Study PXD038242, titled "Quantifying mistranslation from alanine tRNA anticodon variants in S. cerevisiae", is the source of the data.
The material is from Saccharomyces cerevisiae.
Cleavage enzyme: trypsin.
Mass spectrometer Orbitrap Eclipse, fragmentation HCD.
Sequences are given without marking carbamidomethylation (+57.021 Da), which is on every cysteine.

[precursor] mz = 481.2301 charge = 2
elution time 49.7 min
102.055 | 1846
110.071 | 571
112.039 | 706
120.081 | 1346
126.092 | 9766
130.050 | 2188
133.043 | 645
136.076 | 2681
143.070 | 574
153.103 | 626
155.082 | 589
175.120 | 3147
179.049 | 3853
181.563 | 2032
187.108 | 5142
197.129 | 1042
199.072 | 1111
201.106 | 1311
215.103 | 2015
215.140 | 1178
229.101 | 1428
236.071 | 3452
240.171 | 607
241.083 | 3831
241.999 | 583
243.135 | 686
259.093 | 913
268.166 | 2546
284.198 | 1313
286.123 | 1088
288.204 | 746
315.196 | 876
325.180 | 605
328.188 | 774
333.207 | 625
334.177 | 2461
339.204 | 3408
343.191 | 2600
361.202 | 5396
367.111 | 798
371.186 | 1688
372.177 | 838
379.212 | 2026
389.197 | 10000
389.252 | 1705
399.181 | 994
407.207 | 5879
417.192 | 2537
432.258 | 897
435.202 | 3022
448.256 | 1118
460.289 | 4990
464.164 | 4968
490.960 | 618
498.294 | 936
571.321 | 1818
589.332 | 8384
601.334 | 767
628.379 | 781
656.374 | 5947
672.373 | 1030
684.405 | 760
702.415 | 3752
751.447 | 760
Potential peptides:
1. DVLK[Acetyl]PMGC - 90%
Theoretical neutral mass: 960.4409 Da
Cleavages seen: 6 of 7
Protein match: Pentafunctional AROM polypeptide (ARO1, P08566)
Protein positions: 692-699
Peptide ends: one end was not made by the enzyme
Explained peaks:
126.092 → K(ac)-NH3 immonium
187.108 → a2
464.164 → y4
179.049 → y1
236.071 → y2
215.103 → b2
498.294 → b4
367.111 → y3
328.188 → b3
133.043 → C(cam) immonium